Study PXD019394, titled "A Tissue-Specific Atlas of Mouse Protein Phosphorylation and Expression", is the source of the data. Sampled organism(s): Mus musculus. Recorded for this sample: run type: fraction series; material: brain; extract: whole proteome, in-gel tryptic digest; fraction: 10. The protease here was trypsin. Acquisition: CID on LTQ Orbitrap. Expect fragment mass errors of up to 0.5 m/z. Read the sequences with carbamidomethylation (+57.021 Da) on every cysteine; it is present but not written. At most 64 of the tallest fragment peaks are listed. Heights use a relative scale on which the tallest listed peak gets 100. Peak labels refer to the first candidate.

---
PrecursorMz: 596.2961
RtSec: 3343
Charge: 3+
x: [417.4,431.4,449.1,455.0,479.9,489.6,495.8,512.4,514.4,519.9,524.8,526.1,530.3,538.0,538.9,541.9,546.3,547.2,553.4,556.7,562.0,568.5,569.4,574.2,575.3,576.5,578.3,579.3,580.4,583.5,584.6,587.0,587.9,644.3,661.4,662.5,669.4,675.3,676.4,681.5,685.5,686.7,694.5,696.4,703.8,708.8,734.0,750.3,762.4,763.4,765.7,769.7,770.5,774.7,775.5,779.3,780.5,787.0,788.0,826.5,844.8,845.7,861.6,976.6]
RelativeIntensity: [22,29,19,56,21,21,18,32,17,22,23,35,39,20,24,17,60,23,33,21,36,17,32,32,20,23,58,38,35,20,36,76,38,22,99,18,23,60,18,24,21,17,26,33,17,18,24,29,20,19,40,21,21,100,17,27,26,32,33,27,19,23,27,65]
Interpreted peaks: 546.3: y4 or y9++; 675.3: y5; 526.1: b5; 696.4: b7; 750.3: b14++; 431.4: y7++; 861.6: y7; 417.4: y3; 495.8: y8++; 676.4: y5 13C
Rank 1: TPVVEGLTEGEEEELR
Match confidence: almost certain
Close rivals: -
Monoisotopic mass: 1785.8632 Da; Error: +1.8 ppm; Intensity explained: 17%; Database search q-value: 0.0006; From protein: Tumor protein D54 (Tpd52l2, Q9CYZ2); Protein positions: 35-50; Organism: Mus musculus; Precursor neutral mass: 1785.866 Da